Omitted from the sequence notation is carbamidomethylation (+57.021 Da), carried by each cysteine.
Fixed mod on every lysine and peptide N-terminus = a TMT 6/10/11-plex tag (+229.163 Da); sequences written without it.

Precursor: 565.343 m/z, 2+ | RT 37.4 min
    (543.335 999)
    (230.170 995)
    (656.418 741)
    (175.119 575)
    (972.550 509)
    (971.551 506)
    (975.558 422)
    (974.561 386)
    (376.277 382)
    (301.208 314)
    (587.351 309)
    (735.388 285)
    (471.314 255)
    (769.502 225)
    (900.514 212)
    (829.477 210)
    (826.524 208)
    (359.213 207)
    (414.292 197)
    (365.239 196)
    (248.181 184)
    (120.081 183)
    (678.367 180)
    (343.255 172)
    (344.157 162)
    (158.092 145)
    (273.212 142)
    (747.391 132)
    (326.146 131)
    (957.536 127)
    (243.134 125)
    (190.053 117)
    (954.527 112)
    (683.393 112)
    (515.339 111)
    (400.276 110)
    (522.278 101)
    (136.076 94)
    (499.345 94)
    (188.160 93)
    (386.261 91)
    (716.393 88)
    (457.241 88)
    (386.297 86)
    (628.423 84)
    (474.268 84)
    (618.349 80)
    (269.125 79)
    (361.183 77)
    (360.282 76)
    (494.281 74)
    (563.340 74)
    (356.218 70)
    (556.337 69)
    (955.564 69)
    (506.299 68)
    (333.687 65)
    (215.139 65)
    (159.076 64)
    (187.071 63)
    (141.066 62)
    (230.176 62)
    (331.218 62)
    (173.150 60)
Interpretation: ALELLGER - 99%
PTMs: only the fixed ones
Molecular formula: C47[13C]4H89N12[15N]O15
Calculated mass: 1128.6706 Da
Cleavages seen: 7 of 7
Protein: ATP-binding cassette sub-family A member 7 (Abca7, Q7TNJ2)
Protein positions: 422-429
Organism: Rattus norvegicus
Observed mass: 1128.671 Da
Stretches of unproven order: none
Identified fragments: {"543.335": "b3+", "230.170": "cleaved tag", "656.418": "b4+", "175.119": "y1+", "301.208": "b1+", "587.351": "y5+", "769.502": "b5+", "829.477": "y7+", "826.524": "b6+", "414.292": "b2+", "344.157": "y3-NH3+", "158.092": "y1-NH3+", "273.212": "a1+", "515.339": "a3+", "716.393": "y6+", "457.241": "y4-NH3+", "386.297": "a2+", "628.423": "a4+", "474.268": "y4+", "361.183": "y3+", "356.218": "internal-LEL", "556.337": "precursor-H2O++", "955.564": "b7+"}

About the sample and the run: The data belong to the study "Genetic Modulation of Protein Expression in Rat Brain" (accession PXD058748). The sample was obtained from Rattus norvegicus. Recorded for this sample: material: whole brain. The proteins were cleaved with trypsin. The fragmentation method was HCD, and the measurements were made on Orbitrap Fusion.